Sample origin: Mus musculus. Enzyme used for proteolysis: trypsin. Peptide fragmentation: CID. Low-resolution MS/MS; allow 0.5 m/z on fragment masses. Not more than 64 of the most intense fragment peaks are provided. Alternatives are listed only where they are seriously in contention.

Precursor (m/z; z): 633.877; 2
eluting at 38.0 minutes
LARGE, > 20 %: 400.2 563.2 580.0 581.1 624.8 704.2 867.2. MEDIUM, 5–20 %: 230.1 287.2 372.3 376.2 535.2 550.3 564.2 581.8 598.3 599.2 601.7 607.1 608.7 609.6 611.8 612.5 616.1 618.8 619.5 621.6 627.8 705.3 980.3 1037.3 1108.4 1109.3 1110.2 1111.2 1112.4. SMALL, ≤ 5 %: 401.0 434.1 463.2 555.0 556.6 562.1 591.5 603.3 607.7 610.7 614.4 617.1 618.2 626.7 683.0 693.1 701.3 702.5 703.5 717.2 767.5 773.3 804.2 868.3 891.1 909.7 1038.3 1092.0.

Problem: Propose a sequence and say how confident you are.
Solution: {"[+229.1629]-GLYPGSSK[+229.1629]": 0.99}

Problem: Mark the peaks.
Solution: {"b1": 287.2, "a2": 372.3, "y1": 376.2, "b2": 400.2, "b2 iso1": 401.0, "y2": 463.2, "a3": 535.2, "y3": 550.3, "b3": 563.2, "b3 iso1": 564.2, "y4": 607.1, "p-H2O++": 624.8, "y5": 704.2, "y5 iso1": 705.3, "b5": 717.2, "b6": 804.2, "y6": 867.2, "y6 iso1": 868.3, "y7": 980.3}